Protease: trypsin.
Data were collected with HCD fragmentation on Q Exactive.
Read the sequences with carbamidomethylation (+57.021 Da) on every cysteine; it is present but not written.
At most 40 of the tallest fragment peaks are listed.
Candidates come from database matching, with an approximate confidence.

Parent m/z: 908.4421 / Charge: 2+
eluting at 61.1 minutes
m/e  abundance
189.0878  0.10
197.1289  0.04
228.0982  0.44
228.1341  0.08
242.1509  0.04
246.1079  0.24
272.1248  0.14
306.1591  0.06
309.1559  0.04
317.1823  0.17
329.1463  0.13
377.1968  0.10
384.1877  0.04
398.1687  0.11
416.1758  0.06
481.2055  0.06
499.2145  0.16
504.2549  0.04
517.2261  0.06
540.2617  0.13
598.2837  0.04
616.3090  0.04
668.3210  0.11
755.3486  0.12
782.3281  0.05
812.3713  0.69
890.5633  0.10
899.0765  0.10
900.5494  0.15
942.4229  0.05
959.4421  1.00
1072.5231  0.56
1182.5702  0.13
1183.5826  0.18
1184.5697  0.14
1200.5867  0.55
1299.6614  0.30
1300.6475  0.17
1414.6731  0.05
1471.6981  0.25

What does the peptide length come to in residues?
Number of residues: 17.

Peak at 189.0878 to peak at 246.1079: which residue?
Gap: 57.0201 | Match: glycine (G) | Residue mass: 57.0215

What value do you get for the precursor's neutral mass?
(m/z − 1.00728) × 2 = 1814.870 Da.

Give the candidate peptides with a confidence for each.
  TSGVGDVQLFGSQYAMR (prob. 0.99)

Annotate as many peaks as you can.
{"189.0878": "b2", "228.0982": "b3-18", "228.1341": "VQ internal", "242.1509": "QL internal", "246.1079": "b3", "272.1248": "VGD internal", "306.1591": "y2", "329.1463": "GVGD internal", "377.1968": "y3", "384.1877": "b5-18", "499.2145": "b6-18", "517.2261": "b6", "540.2617": "y4", "598.2837": "b7-18", "668.3210": "y5", "755.3486": "y6", "812.3713": "y7", "942.4229": "y8-17", "959.4421": "y8", "1072.5231": "y9", "1182.5702": "y10-18", "1183.5826": "y10-18 isotope", "1200.5867": "y10", "1299.6614": "y11", "1414.6731": "y12", "1471.6981": "y13"}

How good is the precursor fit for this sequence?
The error is +4.1 ppm, given a calculated m/z of 908.4383.

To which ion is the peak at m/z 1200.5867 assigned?
That's y10 at m/z 1200.5867, in other words the last 10 residues (QLFGSQYAMR), charge 1+.

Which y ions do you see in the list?
y2, y3, y4, y5, y6, y7, y8, y9, y10, y11, y12 and y13.